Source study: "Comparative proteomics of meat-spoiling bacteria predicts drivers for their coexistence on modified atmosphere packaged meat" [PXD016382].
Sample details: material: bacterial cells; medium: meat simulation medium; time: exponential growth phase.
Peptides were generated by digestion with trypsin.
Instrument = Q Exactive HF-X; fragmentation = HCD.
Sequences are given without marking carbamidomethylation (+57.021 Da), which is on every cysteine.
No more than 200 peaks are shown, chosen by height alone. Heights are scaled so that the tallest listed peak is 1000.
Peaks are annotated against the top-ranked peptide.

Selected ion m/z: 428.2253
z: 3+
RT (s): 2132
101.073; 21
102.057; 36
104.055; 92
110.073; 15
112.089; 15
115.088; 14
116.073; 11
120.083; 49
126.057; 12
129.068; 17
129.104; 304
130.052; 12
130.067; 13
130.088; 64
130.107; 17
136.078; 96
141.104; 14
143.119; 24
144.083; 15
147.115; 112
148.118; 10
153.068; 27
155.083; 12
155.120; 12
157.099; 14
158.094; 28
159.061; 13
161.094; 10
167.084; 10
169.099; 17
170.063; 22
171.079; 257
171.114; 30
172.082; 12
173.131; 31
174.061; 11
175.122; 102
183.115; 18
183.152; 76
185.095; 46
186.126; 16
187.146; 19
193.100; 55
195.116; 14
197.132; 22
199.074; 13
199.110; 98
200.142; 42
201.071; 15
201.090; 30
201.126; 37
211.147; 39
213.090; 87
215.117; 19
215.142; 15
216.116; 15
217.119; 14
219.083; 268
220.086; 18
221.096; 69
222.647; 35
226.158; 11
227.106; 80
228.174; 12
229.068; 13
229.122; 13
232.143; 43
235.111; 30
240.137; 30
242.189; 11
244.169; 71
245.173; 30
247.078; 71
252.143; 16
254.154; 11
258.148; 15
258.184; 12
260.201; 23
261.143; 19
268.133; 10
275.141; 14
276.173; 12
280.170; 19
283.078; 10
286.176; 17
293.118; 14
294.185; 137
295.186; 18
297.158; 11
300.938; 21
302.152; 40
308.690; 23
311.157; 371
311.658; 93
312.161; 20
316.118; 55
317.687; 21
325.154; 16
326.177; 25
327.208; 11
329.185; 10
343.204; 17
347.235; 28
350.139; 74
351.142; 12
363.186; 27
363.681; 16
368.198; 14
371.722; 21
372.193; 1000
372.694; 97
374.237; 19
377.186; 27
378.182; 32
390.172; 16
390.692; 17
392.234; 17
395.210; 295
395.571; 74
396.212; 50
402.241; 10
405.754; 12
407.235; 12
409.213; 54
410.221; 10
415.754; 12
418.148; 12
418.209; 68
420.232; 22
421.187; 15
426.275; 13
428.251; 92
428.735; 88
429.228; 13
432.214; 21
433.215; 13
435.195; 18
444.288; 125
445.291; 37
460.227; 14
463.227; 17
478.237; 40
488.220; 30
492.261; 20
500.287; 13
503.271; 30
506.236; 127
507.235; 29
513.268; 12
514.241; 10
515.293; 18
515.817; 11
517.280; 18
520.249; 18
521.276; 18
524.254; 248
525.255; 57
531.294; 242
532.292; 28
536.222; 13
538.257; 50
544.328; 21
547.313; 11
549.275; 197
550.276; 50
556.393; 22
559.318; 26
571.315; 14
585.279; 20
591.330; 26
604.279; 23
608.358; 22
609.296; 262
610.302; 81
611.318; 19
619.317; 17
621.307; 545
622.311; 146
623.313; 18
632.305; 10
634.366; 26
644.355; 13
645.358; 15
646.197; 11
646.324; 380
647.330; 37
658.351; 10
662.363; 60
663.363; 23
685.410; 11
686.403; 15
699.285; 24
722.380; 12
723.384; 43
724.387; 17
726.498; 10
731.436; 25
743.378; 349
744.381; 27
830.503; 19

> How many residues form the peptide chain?
It has 11 residues.

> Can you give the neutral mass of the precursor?
Multiplying (m/z − 1.00728) by 3 gives a neutral mass of 1281.654 Da.

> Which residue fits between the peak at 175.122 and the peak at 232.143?
A gap of 57.021 fits glycine (G), residue mass 57.021.

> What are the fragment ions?
* 175.12 = y1 +R
* 232.14 = y2 +G
* 395.21 = y3 +Y
* 524.25 = y4 +E
* 621.31 = y5 +P
* 311.16 = y5²⁺
* 200.14 = b2 +AK
* 420.23 = b4 +GY
* 549.28 = b5 +E
* 275.14 = b5²⁺
* 662.36 = b6 +I
* 158.09 = y1-NH3
* 215.12 = y2-NH3
* 378.18 = y3-NH3
* 604.28 = y5-NH3
* 302.15 = y5-H2O²⁺
* 183.12 = b2-NH3
* 240.14 = b3-NH3
* 120.08 = b3-H2O²⁺
* 644.36 = b6-H2O
* 392.23 = a4
* 521.28 = a5
* 634.37 = a6
* 350.14 = int. GYE
* 390.17 = int. PEY
* 463.23 = int. GYEI
* 478.24 = int. KGYE
* 102.06 = immonium E
* 112.09 = immonium R-NH3
* 136.08 = immonium Y
* 311.66 = y5²⁺ M+1
* 312.16 = y5²⁺ M+2
* 351.14 = int. GYE M+1
* 396.21 = y3 M+1
* 525.26 = y4 M+1
* 550.28 = b5 M+1
* 622.31 = y5 M+1
* 623.31 = y5 M+2
* 663.36 = b6 M+1

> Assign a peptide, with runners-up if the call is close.
AKGYEIPEYGR
Est. probability: 99%
Probable co-eluting peptide: LPDLNER (2+), giving b2 211.15, b3 326.18, y3 418.21, y4 531.29, y5 646.32, y6 743.38